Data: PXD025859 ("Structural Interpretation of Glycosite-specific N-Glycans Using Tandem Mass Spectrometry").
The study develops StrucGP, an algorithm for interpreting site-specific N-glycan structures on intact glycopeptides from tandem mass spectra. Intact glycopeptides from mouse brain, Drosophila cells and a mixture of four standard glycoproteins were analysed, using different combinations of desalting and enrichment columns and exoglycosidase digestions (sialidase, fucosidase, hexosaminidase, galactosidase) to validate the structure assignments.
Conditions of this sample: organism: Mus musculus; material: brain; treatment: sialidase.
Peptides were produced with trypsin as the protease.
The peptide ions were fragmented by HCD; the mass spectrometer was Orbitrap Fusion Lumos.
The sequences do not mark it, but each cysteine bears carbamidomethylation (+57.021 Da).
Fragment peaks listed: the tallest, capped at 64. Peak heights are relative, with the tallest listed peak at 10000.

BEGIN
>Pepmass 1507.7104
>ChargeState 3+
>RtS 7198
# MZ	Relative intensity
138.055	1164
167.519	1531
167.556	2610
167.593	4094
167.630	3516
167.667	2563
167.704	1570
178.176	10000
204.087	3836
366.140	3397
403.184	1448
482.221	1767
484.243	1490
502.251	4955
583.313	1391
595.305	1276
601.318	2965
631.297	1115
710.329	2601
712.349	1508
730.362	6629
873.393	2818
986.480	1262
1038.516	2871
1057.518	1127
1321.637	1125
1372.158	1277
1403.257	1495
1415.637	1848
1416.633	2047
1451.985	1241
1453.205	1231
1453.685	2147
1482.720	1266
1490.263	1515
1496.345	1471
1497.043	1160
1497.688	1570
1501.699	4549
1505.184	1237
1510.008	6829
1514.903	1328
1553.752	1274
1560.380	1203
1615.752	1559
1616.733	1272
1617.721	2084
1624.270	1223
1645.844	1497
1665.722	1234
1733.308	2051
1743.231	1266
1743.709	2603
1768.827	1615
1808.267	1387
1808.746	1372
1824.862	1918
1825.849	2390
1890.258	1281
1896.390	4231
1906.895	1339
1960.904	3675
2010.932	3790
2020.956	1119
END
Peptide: VSDTVVEPYNATLSVHQ(deam)LVENTDETYSIDNEALYDICFR
Confidence: 40%
Other candidates: VSDTVVEPYN(deam)ATLSVHQLVENTDETYSIDNEALYDICFR, probability 20%; VSDTVVEPYNATLSVHQLVEN(deam)TDETYSIDNEALYDICFR, probability 20%
Positional isomers that this scan does not fully resolve.
Ions assigned, taking the likeliest candidate:
- 403.184: b4
- 482.221: y3
- 484.243: b5-H2O
- 502.251: b5
- 583.313: b6-H2O
- 595.305: y4
- 601.318: b6
- 710.329: y5
- 712.349: b7-H2O
- 730.362: b7
- 873.393: y6
- 986.480: y7
- 1057.518: y8
- 1321.637: b24(2+)
- 1372.158: b25(2+)
- 1415.637: y11
- 1416.633: y11 isotope
- 1453.685: b26(2+)
- 1501.699: prec-H2O(3+)
- 1553.752: b28(2+)
- 1615.752: y13
- 1824.862: b33(2+)
- 1896.390: y32(2+)
- 1960.904: y33(2+)